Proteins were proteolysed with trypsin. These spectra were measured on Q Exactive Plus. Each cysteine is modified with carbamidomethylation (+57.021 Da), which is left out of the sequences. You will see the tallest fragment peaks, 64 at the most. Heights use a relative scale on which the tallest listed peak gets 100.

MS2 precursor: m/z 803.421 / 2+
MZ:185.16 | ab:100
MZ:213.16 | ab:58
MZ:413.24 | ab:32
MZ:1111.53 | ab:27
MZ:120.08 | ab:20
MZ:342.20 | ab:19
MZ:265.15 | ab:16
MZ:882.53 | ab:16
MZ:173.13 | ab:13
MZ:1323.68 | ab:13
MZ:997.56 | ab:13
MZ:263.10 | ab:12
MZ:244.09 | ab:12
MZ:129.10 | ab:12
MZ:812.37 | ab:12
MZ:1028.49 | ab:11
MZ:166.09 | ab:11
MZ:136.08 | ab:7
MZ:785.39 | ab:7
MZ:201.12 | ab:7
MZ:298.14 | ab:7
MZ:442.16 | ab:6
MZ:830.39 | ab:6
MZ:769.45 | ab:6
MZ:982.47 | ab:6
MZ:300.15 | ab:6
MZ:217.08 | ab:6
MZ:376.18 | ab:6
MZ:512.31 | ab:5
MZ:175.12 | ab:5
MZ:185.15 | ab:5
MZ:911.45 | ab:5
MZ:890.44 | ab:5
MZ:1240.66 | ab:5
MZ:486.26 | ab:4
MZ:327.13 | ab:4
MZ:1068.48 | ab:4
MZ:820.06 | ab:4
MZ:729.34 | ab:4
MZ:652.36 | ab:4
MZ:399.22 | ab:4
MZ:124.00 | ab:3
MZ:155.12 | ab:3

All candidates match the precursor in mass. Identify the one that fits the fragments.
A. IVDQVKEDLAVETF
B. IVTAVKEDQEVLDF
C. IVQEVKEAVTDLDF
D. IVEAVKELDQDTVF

Answer: D
Match counts for b and y ions: 2 for A, 2 for B, 2 for C and 10 for D.

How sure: very strong, 99%
Peak labels: a2 185.16, b2 213.16, b4 413.24, imm F 120.08, b3 342.20, y2 265.15, b8 882.53, TV-CO internal 173.13, b12-H2O 1323.68, b9 997.56, DQ internal 244.09, y1 166.09, TV internal 201.12, b7 769.45, VEA internal 300.15, DT internal 217.08, b5 512.31, b11 1240.66, KELD internal 486.26, VEAV internal 399.22